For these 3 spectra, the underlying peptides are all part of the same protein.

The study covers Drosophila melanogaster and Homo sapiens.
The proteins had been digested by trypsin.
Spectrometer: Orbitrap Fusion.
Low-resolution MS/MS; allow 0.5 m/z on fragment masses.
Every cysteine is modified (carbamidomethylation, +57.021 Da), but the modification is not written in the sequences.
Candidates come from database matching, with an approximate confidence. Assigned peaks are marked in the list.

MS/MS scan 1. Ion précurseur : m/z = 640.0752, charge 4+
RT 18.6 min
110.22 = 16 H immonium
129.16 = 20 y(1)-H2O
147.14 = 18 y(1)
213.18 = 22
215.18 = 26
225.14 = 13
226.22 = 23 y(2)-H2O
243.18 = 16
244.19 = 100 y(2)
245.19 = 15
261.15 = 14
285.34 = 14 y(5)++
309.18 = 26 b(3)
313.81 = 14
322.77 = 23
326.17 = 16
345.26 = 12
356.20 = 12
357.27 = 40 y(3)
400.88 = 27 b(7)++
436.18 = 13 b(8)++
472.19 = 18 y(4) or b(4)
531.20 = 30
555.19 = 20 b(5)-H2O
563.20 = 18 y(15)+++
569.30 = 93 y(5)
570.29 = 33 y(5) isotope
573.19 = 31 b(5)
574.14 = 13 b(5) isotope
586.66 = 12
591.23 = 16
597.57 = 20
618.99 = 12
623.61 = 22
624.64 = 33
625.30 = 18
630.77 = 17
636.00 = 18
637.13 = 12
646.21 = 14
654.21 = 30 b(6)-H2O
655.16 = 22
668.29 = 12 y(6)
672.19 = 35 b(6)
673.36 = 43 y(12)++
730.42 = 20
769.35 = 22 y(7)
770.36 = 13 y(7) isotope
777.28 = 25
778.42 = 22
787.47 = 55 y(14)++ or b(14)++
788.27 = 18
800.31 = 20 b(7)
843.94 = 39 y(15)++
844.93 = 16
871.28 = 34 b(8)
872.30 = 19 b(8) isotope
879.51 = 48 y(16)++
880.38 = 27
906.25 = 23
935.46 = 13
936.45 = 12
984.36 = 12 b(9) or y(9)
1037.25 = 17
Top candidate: NGHYTVQALDLHSHSQTVPDLPK
How sure: high, 99%

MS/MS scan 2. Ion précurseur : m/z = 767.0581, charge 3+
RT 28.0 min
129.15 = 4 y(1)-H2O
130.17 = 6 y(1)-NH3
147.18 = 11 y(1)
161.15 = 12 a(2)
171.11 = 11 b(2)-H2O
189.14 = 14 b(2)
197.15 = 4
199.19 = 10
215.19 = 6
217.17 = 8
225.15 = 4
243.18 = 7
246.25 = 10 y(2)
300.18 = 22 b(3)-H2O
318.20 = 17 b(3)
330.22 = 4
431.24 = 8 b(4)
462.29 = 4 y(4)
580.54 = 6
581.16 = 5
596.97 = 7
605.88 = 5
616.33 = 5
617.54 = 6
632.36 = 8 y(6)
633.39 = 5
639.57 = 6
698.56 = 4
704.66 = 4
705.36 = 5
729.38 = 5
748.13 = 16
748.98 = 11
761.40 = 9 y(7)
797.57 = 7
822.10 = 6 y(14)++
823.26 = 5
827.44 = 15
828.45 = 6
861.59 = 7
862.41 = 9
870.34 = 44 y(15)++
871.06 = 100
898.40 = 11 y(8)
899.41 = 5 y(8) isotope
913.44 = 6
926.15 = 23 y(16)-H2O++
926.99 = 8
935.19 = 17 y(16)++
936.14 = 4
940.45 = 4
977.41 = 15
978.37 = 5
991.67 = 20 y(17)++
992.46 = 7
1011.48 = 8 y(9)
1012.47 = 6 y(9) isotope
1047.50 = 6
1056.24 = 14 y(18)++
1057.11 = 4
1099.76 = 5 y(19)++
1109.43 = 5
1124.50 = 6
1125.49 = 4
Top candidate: TSELEPFSHFILHEGLSEVK
How sure: high, 99%

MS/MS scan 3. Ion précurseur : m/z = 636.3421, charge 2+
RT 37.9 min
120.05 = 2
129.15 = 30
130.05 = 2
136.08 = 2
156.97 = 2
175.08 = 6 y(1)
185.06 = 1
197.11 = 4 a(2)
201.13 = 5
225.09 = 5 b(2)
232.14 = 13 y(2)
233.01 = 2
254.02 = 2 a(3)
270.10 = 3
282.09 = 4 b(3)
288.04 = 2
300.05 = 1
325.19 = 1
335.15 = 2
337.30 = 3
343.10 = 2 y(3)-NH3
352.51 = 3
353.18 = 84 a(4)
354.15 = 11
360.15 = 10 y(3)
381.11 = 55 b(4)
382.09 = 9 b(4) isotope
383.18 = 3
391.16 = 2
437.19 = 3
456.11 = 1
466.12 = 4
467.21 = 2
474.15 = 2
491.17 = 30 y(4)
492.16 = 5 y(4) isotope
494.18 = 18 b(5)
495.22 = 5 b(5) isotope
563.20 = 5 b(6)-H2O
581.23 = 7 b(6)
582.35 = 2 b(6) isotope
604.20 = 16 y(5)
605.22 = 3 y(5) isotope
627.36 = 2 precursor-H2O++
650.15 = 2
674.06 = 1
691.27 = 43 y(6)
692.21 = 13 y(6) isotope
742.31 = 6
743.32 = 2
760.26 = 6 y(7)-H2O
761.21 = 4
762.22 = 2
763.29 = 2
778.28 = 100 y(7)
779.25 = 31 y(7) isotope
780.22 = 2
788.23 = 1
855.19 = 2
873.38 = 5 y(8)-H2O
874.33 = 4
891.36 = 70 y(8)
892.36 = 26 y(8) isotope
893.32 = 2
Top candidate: [Gln->pyro-Glu]-QLGVLSSIMQGR
How sure: high, 99%

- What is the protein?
  Integrator complex subunit 1 (IntS1, Q9W1C5, Drosophila melanogaster).